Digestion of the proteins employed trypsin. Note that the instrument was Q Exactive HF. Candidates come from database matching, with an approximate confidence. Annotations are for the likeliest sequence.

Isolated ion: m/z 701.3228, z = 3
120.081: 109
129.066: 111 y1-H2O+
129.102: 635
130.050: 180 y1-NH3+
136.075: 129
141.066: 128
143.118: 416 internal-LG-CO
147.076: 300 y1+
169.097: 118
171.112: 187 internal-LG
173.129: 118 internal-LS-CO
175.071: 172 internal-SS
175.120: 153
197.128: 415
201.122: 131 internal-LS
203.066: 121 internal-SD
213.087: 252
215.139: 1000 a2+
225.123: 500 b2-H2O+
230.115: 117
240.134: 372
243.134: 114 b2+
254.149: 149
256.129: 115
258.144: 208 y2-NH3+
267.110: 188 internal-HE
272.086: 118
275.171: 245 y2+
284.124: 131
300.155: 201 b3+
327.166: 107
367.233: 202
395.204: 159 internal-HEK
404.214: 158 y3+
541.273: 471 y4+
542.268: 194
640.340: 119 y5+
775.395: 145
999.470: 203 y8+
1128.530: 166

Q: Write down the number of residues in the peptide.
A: Length: 19 residues.

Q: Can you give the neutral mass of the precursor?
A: The expression (m/z − 1.00728) × 3 evaluates to 2100.947 Da.

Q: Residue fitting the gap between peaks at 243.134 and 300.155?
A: The two peaks differ by 57.021; this matches glycine (G), residue mass 57.021.

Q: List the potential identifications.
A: ELGLSSDSGQETEEVHEKQ
Match probability: 99%